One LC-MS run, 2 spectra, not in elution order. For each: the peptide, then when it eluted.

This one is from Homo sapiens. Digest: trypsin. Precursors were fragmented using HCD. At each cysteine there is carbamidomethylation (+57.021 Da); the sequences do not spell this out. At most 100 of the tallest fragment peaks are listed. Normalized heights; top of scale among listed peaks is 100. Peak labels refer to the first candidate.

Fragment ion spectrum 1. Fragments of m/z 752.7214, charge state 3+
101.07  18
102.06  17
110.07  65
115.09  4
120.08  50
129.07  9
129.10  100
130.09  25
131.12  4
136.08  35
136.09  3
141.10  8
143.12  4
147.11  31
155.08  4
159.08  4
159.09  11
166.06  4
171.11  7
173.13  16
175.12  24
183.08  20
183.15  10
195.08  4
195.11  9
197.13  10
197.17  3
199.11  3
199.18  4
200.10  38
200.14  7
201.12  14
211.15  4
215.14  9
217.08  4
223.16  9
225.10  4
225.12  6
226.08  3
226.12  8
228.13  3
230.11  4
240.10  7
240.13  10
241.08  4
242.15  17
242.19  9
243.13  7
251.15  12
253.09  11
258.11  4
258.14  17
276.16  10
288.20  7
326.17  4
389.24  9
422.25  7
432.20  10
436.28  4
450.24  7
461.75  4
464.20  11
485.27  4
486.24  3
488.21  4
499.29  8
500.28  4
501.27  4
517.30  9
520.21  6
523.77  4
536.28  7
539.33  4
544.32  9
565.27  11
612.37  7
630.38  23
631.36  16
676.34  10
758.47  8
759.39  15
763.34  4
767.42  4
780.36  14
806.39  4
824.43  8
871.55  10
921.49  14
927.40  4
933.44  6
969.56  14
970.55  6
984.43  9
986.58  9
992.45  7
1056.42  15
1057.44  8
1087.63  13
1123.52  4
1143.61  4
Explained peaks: 147.11 is y1, 276.16 is y2, 389.24 is y3, 517.30 is y4, 630.38 is y5, 758.47 is y6, 871.55 is y7, 436.28 is y7^2, 986.58 is y8, 1087.63 is y9, 544.32 is y9^2, 200.10 is b2, 450.24 is b4, 565.27 is b5, 780.36 is b7, 927.40 is b8, 464.20 is b8^2, 1056.42 is b9, 129.10 is y1-18, 130.09 is y1-17, 258.14 is y2-18, 499.29 is y4-18, 500.28 is y4-17, 612.37 is y5-18, 969.56 is y8-17, 485.27 is y8-17^2, 183.08 is b2-17, 763.34 is b7-17, 520.21 is b9-17^2, 422.25 is a4, 101.07 is imm. Q, 102.06 is imm. E, 110.07 is imm. H
Call: AQLHDTNM[Oxidation]ELTDLKLQLEK
Conf.: 99%
RT (min): 99.9

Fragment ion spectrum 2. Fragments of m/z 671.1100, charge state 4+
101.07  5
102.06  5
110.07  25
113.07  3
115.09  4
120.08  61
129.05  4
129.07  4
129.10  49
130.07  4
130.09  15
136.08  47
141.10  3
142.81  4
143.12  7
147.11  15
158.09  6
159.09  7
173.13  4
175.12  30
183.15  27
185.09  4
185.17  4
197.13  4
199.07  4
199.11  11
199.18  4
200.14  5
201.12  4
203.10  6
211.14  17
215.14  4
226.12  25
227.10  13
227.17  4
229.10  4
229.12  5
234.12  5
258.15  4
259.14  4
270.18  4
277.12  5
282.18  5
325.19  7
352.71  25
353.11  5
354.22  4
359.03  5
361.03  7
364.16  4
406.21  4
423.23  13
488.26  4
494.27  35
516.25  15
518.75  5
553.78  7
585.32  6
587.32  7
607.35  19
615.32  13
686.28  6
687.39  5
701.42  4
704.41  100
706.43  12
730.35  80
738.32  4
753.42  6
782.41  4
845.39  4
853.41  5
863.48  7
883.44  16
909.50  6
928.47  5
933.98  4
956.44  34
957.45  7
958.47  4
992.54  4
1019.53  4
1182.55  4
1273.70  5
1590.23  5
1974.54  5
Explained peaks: 175.12 is y1, 423.23 is y3, 494.27 is y4, 607.35 is y5, 704.41 is y6, 352.71 is y6^2, 1273.70 is y11, 701.42 is y12^2, 863.48 is y15^2, 516.25 is b5, 615.32 is b6, 730.35 is b7, 956.44 is b9, 883.44 is b16^2, 158.09 is y1-17, 259.14 is y2-17, 406.21 is y3-17, 687.39 is y6-17, 587.32 is a6, 183.15 is internal LP-28, 199.11 is internal PE-28, 211.14 is internal LP, 226.12 is internal PQ, 227.10 is internal PE, 258.15 is internal SAV, 282.18 is internal PLA, 325.19 is internal PQV, 101.07 is imm. Q, 102.06 is imm. E, 120.08 is imm. F
Call: NRSSAVDPEPQVKLEDVLPLAFTR
Conf.: 99%
RT (min): 175.6